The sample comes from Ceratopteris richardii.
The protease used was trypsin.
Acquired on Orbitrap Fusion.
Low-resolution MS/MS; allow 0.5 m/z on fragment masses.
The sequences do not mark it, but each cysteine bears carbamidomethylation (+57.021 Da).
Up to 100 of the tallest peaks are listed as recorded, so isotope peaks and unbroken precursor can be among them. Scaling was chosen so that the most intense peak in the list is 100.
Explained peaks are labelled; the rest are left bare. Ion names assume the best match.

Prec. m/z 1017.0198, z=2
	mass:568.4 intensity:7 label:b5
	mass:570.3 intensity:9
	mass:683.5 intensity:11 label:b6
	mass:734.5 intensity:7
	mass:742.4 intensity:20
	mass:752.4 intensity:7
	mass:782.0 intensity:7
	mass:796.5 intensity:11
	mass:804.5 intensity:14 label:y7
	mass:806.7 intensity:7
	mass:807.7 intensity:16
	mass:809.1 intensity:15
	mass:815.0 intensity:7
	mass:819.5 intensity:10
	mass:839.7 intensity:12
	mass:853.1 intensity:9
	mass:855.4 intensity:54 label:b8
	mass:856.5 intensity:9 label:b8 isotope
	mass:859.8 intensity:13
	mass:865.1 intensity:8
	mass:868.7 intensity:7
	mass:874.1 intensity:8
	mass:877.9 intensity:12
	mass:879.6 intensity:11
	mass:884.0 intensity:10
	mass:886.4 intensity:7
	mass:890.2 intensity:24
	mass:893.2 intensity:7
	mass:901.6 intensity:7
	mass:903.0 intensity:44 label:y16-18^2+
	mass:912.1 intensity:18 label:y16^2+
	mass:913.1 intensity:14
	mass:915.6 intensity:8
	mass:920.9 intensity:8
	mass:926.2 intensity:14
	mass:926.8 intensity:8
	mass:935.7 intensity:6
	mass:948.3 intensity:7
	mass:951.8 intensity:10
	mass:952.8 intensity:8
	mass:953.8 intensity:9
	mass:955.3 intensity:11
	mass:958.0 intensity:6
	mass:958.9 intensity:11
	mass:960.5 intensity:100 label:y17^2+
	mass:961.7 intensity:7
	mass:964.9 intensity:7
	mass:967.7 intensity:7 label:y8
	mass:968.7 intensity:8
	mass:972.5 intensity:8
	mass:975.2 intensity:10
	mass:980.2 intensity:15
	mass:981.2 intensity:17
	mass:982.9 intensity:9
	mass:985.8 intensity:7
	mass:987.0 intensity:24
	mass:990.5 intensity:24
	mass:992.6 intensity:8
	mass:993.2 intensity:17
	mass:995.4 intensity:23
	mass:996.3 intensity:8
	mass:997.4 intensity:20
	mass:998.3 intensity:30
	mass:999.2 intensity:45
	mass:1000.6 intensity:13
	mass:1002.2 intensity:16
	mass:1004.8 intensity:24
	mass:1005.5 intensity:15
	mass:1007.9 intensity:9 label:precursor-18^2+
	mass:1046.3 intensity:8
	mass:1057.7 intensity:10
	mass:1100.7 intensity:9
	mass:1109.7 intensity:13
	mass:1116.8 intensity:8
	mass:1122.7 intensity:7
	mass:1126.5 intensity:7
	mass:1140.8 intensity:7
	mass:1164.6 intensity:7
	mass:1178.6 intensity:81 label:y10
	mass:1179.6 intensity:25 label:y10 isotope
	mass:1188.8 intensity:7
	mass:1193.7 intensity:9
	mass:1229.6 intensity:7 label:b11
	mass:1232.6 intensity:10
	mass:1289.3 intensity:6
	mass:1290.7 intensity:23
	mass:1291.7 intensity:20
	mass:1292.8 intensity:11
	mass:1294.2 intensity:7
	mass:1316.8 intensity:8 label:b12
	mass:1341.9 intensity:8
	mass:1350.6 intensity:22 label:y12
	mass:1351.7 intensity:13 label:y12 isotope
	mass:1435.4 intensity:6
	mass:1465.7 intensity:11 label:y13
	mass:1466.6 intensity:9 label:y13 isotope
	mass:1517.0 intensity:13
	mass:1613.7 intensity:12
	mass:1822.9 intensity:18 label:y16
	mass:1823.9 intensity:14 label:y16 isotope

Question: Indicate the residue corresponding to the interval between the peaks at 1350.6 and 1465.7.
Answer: They sit 115.1 apart, and that matches aspartate (D) (residue mass 115.0).

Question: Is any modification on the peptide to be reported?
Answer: No, none.

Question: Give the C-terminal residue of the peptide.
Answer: Arginine, R.

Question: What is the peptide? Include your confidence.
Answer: LPPIFDGDPNYSTVTIQR
Confidence in the match: very strong